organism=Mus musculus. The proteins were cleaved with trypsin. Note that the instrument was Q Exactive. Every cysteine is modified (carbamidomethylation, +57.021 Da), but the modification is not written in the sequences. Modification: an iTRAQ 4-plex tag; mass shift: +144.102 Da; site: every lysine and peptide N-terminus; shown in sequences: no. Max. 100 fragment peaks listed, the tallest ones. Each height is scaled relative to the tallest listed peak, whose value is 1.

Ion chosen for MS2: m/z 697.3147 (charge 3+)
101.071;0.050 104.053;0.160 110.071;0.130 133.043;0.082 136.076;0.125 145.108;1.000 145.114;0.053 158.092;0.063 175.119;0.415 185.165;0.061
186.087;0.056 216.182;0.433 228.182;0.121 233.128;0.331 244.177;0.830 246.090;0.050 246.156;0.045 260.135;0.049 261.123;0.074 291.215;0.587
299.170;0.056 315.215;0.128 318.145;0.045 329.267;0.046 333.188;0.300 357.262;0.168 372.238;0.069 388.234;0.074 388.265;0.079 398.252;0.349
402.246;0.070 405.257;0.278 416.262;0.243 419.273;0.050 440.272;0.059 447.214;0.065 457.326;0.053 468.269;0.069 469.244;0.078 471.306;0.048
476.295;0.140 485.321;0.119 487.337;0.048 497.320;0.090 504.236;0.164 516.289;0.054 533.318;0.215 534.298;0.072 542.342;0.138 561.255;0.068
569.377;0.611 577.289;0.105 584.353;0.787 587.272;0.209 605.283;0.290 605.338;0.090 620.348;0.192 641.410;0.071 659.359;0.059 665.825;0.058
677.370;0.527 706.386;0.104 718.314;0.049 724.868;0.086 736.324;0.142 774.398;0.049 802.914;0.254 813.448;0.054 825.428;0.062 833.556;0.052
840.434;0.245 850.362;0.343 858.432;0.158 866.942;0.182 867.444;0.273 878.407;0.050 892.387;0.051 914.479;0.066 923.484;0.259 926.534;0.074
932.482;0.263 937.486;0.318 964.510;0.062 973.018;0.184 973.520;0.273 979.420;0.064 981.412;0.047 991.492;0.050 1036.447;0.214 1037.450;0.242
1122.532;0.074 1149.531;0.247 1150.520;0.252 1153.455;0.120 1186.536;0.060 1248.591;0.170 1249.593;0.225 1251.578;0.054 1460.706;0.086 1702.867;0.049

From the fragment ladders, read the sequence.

The neutral mass is 2088.922 Da for the 3+ precursor at m/z 697.3147.

Starting from water plus a proton (19.018), the y series reads from the C-terminus:
y1 291.215: +272.197 = K(+144.10)
y2 419.273: +128.058 = Q
y3 476.295: +57.022 = G
y4 533.318: +57.023 = G
y5 620.348: +87.030 = S
y6 677.370: +57.022 = G
y7 840.434: +163.064 = Y
y8 937.486: +97.052 = P
Remainder from the last y ion to MH+: 1152.44 = an open gap

b ladder, read from the N-terminal end, beginning with a proton (1.007):
b 447.214: +446.207 = an open gap
b 504.236: +57.022 = G
b 605.283: +101.047 = T
b 736.324: +131.041 = M
b 850.362: +114.038 = N
b 981.412: +131.050 = M
b 1153.455: +172.043 = a gap consistent with D + G

That gives <gap 446.207>GTMNM<gap 172.043>PYGSGGQK; these steps do not settle the rest.

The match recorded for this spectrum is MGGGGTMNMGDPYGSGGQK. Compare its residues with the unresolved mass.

446.207 Da is [iTRAQ4plex]-MGGG, whose residues add up to 446.207.
172.043 Da is GD, whose residues add up to 172.048.
Whole peptide: calculated 2088.927 Da, measured 2088.922.

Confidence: 99%
Labelled peaks: 145.11 (cleaved tag) | 291.22 (y1) | 677.37 (y6) | 850.36 (b8) | 937.49 (y8) | 605.28 (b6) | 840.43 (y7) | 533.32 (y4) | 587.27 (b6-H2O) | 620.35 (y5) | 504.24 (b5) | 104.05 (imm(M)) | 736.32 (b7) | 476.30 (y3) | 136.08 (imm(Y)) | 1153.46 (b11) | 577.29 (a6) | 469.24 (y8²⁺) | 402.25 (y2-NH3) | 447.21 (b4) | 659.36 (y6-H2O) | 516.29 (y4-NH3) | 101.07 (imm(Q)) | 419.27 (y2) | 718.31 (b7-H2O) | 981.41 (b9) | 318.15 (internal-PYG)